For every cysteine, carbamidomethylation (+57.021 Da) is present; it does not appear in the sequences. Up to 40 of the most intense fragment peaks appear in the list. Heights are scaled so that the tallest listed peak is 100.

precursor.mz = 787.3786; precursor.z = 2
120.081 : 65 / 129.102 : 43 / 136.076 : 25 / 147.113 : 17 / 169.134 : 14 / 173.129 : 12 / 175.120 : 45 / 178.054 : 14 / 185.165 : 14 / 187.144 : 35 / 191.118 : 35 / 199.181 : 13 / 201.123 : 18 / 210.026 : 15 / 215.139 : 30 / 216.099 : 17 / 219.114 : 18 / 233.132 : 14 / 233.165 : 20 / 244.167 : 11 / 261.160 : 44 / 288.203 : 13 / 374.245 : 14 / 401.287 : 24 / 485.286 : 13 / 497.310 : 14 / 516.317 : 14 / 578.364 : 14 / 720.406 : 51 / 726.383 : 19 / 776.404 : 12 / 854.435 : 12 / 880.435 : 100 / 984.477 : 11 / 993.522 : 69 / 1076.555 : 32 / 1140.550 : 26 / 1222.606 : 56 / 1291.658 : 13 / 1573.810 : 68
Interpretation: AFSQM(ox)ICGFDLLR (prob. 99%)
Explained intensity: 48%; Bonds covered: 9 of 12; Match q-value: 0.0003; Measured neutral mass: 1572.743 Da
Annotation:
120.081 : 65 immonium F / 129.102 : 43 unassigned / 136.076 : 25 unassigned / 147.113 : 17 unassigned / 169.134 : 14 unassigned / 173.129 : 12 unassigned / 175.120 : 45 y(1) / 178.054 : 14 unassigned / 185.165 : 14 unassigned / 187.144 : 35 unassigned / 191.118 : 35 a(2) / 199.181 : 13 unassigned / 201.123 : 18 unassigned / 210.026 : 15 unassigned / 215.139 : 30 unassigned / 216.099 : 17 SQ internal / 219.114 : 18 b(2) / 233.132 : 14 unassigned / 233.165 : 20 unassigned / 244.167 : 11 unassigned / 261.160 : 44 unassigned / 288.203 : 13 y(2) / 374.245 : 14 unassigned / 401.287 : 24 y(3) / 485.286 : 13 unassigned / 497.310 : 14 unassigned / 516.317 : 14 y(4) / 578.364 : 14 unassigned / 720.406 : 51 y(6) / 726.383 : 19 unassigned / 776.404 : 12 unassigned / 854.435 : 12 unassigned / 880.435 : 100 y(7) / 984.477 : 11 unassigned / 993.522 : 69 y(8) / 1076.555 : 32 y(9)-CH4SO / 1140.550 : 26 y(9) / 1222.606 : 56 unassigned / 1291.658 : 13 y(11)-CH4SO / 1573.810 : 68 unassigned

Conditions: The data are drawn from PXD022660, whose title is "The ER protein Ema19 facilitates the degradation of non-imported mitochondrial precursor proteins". The study covers Chlamydomonas reinhardtii and Saccharomyces cerevisiae. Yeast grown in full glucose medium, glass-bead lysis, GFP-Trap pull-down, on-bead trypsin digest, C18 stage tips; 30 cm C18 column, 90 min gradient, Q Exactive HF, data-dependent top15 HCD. Sample conditions: material: cell lysate; medium: full medium with 2% glucose; extract: GFP-Trap co-immunoprecipitation, on-bead tryptic digest. The digesting enzyme was trypsin. Instrument for these spectra: Q Exactive HF. Multiply charged fragments may be listed at their singly charged m/z, since the data were charge-deconvoluted.